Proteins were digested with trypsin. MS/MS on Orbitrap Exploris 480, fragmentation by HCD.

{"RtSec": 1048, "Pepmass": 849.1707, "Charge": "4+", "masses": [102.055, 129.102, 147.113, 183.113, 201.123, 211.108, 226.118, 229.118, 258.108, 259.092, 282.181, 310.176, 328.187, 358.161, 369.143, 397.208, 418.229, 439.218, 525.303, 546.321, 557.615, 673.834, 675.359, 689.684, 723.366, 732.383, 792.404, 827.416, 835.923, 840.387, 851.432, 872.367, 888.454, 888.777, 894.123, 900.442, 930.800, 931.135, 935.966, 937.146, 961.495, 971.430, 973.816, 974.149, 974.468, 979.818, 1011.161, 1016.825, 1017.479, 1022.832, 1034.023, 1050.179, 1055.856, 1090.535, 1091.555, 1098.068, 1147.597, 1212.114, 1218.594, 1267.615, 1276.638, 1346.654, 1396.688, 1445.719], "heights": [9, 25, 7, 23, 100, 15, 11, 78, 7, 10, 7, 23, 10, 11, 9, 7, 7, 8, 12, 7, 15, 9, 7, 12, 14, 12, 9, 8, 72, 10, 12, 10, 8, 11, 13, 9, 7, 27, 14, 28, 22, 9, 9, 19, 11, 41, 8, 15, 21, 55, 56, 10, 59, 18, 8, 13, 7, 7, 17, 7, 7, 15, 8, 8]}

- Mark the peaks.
  y1 +K (147.113); y4 +AAE (418.229); y5 +K (546.321); y6 +E (675.359); y9 +SAQ (961.495); y10 +E (1090.535); y11 +Q (1218.594); y12 +Q (1346.654); y12^2 (673.834); y13 +V (1445.719); y13^2 (723.366); y15^2 +PQ (835.923); y15^3 (557.615); y16^2 +E (900.442); y17^2 +A (935.966); y19^2 +PV (1034.023); y19^3 (689.684); y20^2 +K (1098.068); y20^3 (732.383); y21^2 +V (1147.597); y22^2 +E (1212.114); y23^2 +E (1276.638); y23^3 (851.432); y24^3 +Q (894.123); y26^3 +EQ (979.818); y27^3 +E (1022.832); y28^3 +V (1055.856); b2 +EV (229.118); b3 +V (328.187); b8 (971.430); y1-H2O (129.102); y15-NH3^2 (827.416); b2-H2O (211.108); b3-H2O (310.176); b4-H2O (439.218); a1 (102.055); a2 (201.123); PQ internal (226.118); EQ internal (258.108); EE internal (259.092); VEE internal (358.161); PVAE internal (397.208)

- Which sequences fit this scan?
  EVVEEQQEEVKPVAEPQVQQESAQEKAAEK
P(correct): 99%
Alternative assignments: none found

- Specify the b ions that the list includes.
  b2, b3 and b8.

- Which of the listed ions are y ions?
  y1, y4, y5, y6, y9, y10, y11, y12, y13, y15, y16, y17, y19, y20, y21, y22, y23, y24, y26, y27 and y28.

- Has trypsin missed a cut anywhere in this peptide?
  The enzyme failed to cut after K26, giving a count of 1.

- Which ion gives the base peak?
  It is a2 at m/z 201.123: the first 2 residues (EV), charge 1+, minus CO.